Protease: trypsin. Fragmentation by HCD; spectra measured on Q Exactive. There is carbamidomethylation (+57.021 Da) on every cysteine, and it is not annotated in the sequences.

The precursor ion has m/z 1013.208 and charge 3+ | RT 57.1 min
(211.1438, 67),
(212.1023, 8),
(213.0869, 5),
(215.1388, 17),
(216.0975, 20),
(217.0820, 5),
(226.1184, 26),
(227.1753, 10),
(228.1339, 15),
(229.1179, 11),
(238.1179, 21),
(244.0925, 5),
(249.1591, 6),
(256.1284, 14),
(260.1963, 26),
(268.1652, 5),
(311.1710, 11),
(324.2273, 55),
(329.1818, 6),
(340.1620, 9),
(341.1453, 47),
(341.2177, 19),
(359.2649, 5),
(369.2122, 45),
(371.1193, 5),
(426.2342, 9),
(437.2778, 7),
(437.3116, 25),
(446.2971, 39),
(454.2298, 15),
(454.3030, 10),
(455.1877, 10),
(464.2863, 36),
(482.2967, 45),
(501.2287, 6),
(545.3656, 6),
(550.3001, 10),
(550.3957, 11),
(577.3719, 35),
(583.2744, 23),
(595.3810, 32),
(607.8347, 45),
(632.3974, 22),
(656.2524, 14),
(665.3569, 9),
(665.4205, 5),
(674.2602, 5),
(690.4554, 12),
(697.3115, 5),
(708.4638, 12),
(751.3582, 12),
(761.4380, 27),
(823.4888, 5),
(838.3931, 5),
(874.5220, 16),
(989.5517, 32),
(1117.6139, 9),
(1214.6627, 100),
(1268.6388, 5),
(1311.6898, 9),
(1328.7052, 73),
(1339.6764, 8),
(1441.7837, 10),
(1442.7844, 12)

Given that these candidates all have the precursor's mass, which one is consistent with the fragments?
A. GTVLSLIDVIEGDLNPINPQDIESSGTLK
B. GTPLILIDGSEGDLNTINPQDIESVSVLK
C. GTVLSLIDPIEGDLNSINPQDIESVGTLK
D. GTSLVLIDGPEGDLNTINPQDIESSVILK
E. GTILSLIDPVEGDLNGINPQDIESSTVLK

The peptide is GTPLILIDGSEGDLNTINPQDIESVSVLK (B). The number of matched b and y ions is 1 for A, 20 for B, 1 for C, 1 for D and 2 for E.

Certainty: 99%
Assignments: 211.1438: PL internal; 212.1023: NP internal; 215.1388: y4-NH3++; 216.0975: NT internal; 217.0820: SE internal; 226.1184: PQ internal; 227.1753: LI internal; 228.1339: a3; 229.1179: ID internal; 238.1179: b3-H2O; 244.0925: QD internal; 256.1284: b3; 260.1963: y2; 311.1710: LNT-H2O internal; 324.2273: PLI internal; 329.1818: LNT internal; 340.1620: NPQ internal; 341.1453: PQD internal; 341.2177: a4; 359.2649: y3; 369.2122: b4; 426.2342: TINP internal; 437.3116: PLIL internal; 446.2971: y4; 454.2298: PQDI internal; 454.3030: a5; 455.1877: NPQD internal; 464.2863: b5-H2O; 482.2967: b5; 545.3656: y5; 550.3001: y10-H2O++; 550.3957: PLILI internal; 577.3719: b6-H2O; 583.2744: PQDIE internal; 595.3810: b6; 607.8347: y11++; 632.3974: y6; 665.4205: PLILID internal; 690.4554: b7-H2O; 708.4638: b7; 761.4380: y7; 823.4888: b8; 874.5220: y8; 989.5517: y9; 1117.6139: y10; 1214.6627: y11; 1268.6388: b13; 1311.6898: y12-NH3; 1328.7052: y12; 1441.7837: y13; 1442.7844: y13 isotope